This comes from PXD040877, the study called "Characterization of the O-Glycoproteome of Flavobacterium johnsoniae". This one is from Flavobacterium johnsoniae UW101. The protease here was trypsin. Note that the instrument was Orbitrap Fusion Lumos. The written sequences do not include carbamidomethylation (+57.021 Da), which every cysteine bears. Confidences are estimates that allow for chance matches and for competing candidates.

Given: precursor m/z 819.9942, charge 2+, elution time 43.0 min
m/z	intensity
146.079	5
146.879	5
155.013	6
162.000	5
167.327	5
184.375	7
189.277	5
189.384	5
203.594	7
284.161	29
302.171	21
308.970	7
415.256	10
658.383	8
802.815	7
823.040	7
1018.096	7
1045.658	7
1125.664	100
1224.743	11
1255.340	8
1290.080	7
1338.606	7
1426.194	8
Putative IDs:
1. STIIVPILITRPASTG 0.60
Marked peaks: 284.161 b3-H2O+; 302.171 b3+; 415.256 b4+; 1125.664 y11+; 1224.743 y12+